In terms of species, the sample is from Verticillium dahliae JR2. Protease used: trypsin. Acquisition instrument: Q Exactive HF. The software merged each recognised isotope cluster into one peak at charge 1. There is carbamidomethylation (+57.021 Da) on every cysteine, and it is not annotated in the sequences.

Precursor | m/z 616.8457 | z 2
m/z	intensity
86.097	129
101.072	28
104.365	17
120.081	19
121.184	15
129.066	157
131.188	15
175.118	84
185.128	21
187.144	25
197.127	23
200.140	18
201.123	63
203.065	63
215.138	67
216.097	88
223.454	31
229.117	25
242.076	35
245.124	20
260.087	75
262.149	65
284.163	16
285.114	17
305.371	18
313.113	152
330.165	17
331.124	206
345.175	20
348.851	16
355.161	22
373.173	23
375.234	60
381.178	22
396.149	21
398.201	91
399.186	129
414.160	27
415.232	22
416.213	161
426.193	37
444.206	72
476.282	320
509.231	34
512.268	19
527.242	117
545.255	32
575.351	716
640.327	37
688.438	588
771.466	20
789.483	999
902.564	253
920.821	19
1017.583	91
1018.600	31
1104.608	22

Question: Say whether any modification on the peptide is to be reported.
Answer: Negative.

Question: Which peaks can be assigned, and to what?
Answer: 175.118 [y1 +R]; 262.149 [y2 +S]; 375.234 [y3 +L]; 476.282 [y4 +T]; 575.351 [y5 +V]; 688.438 [y6 +I]; 789.483 [y7 +T]; 902.564 [y8 +L]; 1017.583 [y9 +D]; 1104.608 [y10 +S]; 129.066 [b2 +AG]; 216.097 [b3 +S]; 331.124 [b4 +D]; 444.206 [b5 +L]; 545.255 [b6 +T]; 245.124 [y2-NH3]; 771.466 [y7-H2O]; 313.113 [b4-H2O]; 426.193 [b5-H2O]; 527.242 [b6-H2O]; 640.327 [b7-H2O]; 101.072 [a2]; 416.213 [a5]; 187.144 [LT-CO internal]; 197.127 [LT-H2O internal]; 201.123 [VT internal]; 203.065 [SD internal]; 215.138 [LT internal]; 229.117 [DL internal]; 242.076 [GSD-H2O internal]; 260.087 [GSD internal]; 330.165 [DLT internal]; 373.173 [GSDL internal]; 86.097 [immonium L/I]

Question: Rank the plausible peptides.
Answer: AGSDLTIVTLSR
How sure: almost certain, 99%
Could also be: none found

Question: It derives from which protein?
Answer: Pyruvate dehydrogenase E1 component subunit beta (BJF96_g3642, A0A2J8DTF1), residues 252 to 263.

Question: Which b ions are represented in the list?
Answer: b2, b3, b4, b5 and b6.

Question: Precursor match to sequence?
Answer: Calculation gives m/z 616.8459, hence an error of -0.3 ppm.